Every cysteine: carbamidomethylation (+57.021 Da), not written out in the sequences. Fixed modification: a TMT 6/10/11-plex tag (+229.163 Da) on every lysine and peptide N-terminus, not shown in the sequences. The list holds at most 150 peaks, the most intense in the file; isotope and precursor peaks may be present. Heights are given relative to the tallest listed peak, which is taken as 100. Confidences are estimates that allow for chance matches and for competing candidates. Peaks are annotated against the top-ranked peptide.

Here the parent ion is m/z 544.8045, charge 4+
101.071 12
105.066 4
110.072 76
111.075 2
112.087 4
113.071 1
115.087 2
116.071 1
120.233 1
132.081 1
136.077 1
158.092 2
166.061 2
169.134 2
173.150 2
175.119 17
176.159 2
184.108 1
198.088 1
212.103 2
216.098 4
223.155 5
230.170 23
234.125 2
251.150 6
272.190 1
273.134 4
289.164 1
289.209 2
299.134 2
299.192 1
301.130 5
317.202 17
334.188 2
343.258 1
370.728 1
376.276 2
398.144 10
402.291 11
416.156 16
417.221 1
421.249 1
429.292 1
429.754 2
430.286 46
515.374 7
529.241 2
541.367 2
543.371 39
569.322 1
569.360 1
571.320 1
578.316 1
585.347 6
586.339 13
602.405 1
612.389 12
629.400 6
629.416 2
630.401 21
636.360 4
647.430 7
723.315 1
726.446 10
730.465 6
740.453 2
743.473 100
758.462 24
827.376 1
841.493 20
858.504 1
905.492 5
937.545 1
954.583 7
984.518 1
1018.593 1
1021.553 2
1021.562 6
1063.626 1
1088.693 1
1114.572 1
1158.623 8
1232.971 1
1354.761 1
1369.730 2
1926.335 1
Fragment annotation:
ion	m/z
y1	175.119
y4	743.473
y5	858.504
y5++	429.754
y6	1021.562
y7	1158.623
y8++	636.360
b1	317.202
b2	430.286
b4	630.401
b5	758.462
b6	905.492
y1-NH3	158.092
y3-NH3	629.400
y4-NH3	726.446
b4-H2O	612.389
b5-H2O	740.453
b6-CH4SO	841.493
b7-CH4SO	954.583
b8-H2O++	569.322
b10-CH4SO	1369.730
a1	289.209
a2	402.291
a3	515.374
a4	602.405
a5	730.465
internal PN-CO	184.108
internal SQ-H2O	198.088
internal PN	212.103
internal SQ	216.098
internal LH-CO	223.155
internal LH	251.150
internal HY-CO	273.134
internal HY	301.130
internal HYD	416.156
internal LHYD	529.241
internal PNK	569.360
Q immonium	101.071
H immonium	110.072
R-NH3 immonium	112.087
Y immonium	136.077
intact tag	230.170
H immonium iso1	111.075
Proposed sequence: SLLSQM[Oxidation]LHYDPNKR (firm, 99%)
Precursor error: +0.6 ppm | Bond coverage: 10 of 13 | Residues whose order the peaks leave open: L3-S4, P11-K13

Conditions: This one is from Homo sapiens. The digestion used trypsin.